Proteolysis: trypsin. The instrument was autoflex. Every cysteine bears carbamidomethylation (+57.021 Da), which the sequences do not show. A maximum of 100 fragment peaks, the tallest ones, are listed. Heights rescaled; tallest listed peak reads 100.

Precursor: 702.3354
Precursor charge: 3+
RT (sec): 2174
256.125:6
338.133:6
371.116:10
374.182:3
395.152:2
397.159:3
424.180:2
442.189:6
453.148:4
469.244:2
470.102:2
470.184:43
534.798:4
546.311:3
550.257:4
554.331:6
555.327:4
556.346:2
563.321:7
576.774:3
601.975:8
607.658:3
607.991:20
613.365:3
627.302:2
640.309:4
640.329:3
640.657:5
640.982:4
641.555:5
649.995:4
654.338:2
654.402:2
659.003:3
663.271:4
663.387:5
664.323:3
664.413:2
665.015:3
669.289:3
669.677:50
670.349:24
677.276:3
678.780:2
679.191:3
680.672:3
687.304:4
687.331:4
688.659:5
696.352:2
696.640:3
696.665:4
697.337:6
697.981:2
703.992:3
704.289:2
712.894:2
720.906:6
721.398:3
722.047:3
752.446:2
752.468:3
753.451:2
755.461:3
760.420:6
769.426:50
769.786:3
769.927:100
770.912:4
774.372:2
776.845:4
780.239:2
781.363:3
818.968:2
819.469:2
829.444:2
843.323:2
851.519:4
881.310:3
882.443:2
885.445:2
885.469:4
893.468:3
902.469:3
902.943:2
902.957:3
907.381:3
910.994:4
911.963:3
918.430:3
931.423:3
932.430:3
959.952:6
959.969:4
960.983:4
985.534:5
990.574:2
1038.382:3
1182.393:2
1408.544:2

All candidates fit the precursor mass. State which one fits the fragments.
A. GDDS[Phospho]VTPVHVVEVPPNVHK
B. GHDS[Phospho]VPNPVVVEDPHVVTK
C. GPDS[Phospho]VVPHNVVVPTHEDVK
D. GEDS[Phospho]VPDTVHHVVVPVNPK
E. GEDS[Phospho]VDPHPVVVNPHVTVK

D

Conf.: near certain, 99%
Peak identities: 669.68 (precursor-98(3+)), 769.43 (y_14(2+)), 470.18 (b_5-98), 371.12 (b_4-98), 601.98 (y_16(3+)), 563.32 (y_10(2+)), 760.42 (y_14-18(2+)), 554.33 (y_5), 720.91 (y_13(2+)), 663.39 (y_12(2+)), 550.26 (internal-PDTVH), 851.52 (y_8), 910.99 (y_17-98(2+)), 959.97 (y_17(2+)), 696.67 (precursor-17(3+)), 893.47 (y_16-18(2+)), 881.31 (b_8), 752.47 (y_7), 902.47 (y_16(2+)), 931.42 (b_17(2+)), 677.28 (b_12(2+)), 882.44 (b_17-98(2+)), 819.47 (y_15(2+) M+1), 780.24 (b_7), 818.97 (y_15(2+))